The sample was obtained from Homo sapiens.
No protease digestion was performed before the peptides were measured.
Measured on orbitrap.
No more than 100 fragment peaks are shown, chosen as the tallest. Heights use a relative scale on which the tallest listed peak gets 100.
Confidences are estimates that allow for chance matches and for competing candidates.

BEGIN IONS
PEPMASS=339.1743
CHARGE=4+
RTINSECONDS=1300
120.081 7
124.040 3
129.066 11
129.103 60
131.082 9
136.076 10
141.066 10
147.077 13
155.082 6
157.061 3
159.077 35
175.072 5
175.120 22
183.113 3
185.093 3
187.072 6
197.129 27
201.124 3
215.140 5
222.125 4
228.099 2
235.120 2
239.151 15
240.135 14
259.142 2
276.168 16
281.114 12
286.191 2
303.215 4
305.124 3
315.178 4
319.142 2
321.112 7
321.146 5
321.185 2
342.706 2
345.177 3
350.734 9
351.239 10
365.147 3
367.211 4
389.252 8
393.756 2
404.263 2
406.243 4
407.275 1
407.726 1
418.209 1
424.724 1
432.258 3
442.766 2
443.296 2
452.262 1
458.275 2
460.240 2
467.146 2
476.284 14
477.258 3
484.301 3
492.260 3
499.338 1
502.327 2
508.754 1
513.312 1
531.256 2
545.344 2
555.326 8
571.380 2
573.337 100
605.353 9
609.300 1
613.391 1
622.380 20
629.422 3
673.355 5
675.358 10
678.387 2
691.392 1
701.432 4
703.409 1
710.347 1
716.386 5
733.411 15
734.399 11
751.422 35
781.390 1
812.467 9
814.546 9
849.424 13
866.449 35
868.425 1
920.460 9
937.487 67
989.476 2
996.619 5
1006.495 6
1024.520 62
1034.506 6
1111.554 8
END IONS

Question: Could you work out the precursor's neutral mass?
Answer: That works out to 1352.668 Da: (m/z − 1.00728) × 4.

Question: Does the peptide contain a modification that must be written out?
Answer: No, there is none to report.

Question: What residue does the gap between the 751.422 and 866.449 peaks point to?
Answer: The peaks are 115.027 apart, matching aspartate (D) with residue mass 115.027.

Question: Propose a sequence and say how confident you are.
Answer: ELSSADEKRYR
Estimated confidence: high, 99%
Other possibilities: none

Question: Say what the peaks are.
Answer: immonium Y at 136.076, y1 at 175.120, a2 at 215.140, y5-H2O++ at 367.211, y6-H2O++ at 424.724, y7-H2O++ at 460.240, y3-NH3 at 477.258, b9++ at 508.754, y4-NH3 at 605.353, y4 at 622.380, y5-H2O at 733.411, y5-NH3 at 734.399, y5 at 751.422, y6-NH3 at 849.424, y6 at 866.449, y7-NH3 at 920.460, y7 at 937.487, y8 at 1024.520, y9 at 1111.554

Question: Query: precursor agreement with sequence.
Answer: The mass error is -0.3 ppm, as the calculated m/z is 339.1744.

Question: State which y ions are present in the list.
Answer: y1, y4, y5, y6, y7, y8 and y9.

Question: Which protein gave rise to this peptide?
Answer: Regulator of nonsense transcripts 1 (UPF1, Q92900), residues 597 to 607.

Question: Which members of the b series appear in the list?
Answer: b9.